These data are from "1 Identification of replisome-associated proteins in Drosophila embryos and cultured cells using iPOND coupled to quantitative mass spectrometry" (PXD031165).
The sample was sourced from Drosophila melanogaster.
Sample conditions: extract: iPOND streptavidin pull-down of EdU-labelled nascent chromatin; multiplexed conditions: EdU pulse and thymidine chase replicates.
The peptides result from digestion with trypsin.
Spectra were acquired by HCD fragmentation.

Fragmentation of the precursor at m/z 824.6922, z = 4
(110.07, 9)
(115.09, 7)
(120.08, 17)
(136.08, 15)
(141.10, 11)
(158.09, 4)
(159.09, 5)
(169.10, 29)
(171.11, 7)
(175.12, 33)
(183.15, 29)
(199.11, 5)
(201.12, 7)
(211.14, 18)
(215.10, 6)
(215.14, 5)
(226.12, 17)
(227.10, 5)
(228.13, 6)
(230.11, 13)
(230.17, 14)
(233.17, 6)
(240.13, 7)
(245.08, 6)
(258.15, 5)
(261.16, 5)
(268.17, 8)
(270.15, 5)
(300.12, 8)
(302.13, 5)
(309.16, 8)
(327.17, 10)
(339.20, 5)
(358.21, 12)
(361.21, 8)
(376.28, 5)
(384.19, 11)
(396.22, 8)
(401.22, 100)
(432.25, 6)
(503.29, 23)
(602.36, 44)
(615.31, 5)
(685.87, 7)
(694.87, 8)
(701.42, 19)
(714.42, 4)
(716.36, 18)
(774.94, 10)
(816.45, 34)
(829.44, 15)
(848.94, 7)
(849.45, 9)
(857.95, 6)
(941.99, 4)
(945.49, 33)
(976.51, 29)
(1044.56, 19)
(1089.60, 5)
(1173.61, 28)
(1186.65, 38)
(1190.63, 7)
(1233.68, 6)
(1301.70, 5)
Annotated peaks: immonium F at 120.08, int(PA-CO) at 141.10, y1-NH3 at 158.09, int(PA) at 169.10, int(AV) at 171.11, y1 at 175.12, int(PI-CO) at 183.15, int(TP) at 199.11, int(TV) at 201.12, int(PI) at 211.14, int(VD) at 215.10, int(IT) at 215.14, int(PQ) at 226.12, int(PE) at 227.10, int(VQ) at 228.13, int(QT) at 230.11, tag ion at 230.17, int(IF-CO) at 233.17, int(DE) at 245.08, int(IF) at 261.16, int(PAV) at 268.17, int(TPA) at 270.15, int(PQT-H2O) at 309.16, int(PQT) at 327.17, int(QPI) at 339.20, int(PIF) at 358.21, y3-NH3 at 384.19, int(PAVQ) at 396.22, y3 at 401.22, y5 at 615.31, b11-H2O++ at 685.87, b11++ at 694.87, y6 at 716.36, y7 at 829.44, b14-H2O++ at 848.94, b14-H2O++ 13C at 849.45, b14++ at 857.95, b16++ at 941.99, y8 at 976.51, y9 at 1089.60, y10 at 1186.65, b10 at 1301.70
Best hit: MAAVVDEVEK[TMT6plex]SPQTPAVQPIFITVDPER
Chance of being right: 90%
Mods: a TMT 6/10/11-plex tag on K10; Calculated monoisotopic mass: 3294.7373 Da; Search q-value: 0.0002; Protein: AT19154p (Scox, Q9VMX4); Protein positions: 124-151; Neutral mass: 3294.740 Da; Order taken from the database: M1-K10, P12-T14, P15-A16, V17-Q18, V24-D25, P26-E27